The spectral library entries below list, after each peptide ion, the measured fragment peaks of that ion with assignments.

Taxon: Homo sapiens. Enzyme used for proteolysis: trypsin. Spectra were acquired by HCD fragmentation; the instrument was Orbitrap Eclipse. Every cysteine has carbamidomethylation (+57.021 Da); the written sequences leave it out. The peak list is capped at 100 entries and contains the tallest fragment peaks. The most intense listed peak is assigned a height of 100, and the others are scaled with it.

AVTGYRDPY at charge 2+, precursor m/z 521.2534
84.044 30
84.080 23
86.096 45
88.039 5 D immonium
101.070 8
102.054 14
110.070 26
115.086 12
120.080 27
129.065 5
129.101 24
130.085 15
130.095 5
131.080 5
136.075 55 Y immonium
143.117 100 a(2)
147.112 18
149.044 50
150.044 8
151.041 13
157.132 8
159.075 6
167.055 7
171.111 35 b(2)
173.127 6
175.117 27
177.101 15
181.589 19
182.128 7
183.111 10
193.096 6
200.138 7
200.618 7
201.121 10
221.084 6
223.062 7
226.080 10
226.117 8
244.164 6 a(3)
252.097 6
255.108 6
262.138 5
272.166 8
276.132 15
277.116 12
279.132 19 y(2)
281.049 47
283.047 64
294.143 12
297.116 6
299.060 53
301.058 73
325.149 6
328.964 6
333.174 6
339.164 14
343.013 6
344.975 9
346.973 11
361.023 7
365.181 10
383.201 8
400.227 47
414.240 6
416.037 6
417.032 35
436.199 40 y(7) 2+
472.207 5
488.284 5
492.217 5 internal GYRD
497.233 6
503.256 12
504.242 6
505.103 47
509.237 12
512.246 37 parent-H2O 2+
514.573 9
514.908 7
515.245 7
515.586 7
515.923 6
525.317 7
533.251 7
566.763 24
570.332 21
593.268 13
617.313 5
623.300 10
628.337 7
658.818 7
659.318 9
661.308 5
666.312 5
713.318 14 y(5)
735.446 9
770.341 34 y(6)
830.393 8
871.386 88 y(7)
881.386 8
1050.480 7
Reliability: highly likely